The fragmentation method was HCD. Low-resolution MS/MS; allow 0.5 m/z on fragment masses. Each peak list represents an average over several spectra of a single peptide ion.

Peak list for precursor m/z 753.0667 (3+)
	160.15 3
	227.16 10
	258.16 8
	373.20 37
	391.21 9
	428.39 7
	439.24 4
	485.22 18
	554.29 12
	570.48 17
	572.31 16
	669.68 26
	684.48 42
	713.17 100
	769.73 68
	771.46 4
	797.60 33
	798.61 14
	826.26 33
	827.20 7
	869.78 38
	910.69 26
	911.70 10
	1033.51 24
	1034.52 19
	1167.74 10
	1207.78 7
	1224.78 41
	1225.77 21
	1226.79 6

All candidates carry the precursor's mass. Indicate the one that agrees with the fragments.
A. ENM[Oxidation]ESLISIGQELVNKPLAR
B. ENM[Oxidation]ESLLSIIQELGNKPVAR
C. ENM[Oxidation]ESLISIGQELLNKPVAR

C

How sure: almost certain
Assignments: b2-NH3 (227.16), b3-H2O (373.20), b3 (391.21), y5 (570.48), y12++ (669.68), y6 (684.48), y13++ (713.17), y14++ (769.73), y7 (797.60), y7 iso1 (798.61), y15++ (826.26), y16++ (869.78), y8 (910.69), y8 iso1 (911.70), b9 (1033.51), b9 iso1 (1034.52), y10 (1167.74), y11-NH3 (1207.78), y11 (1224.78), y11 iso1 (1225.77)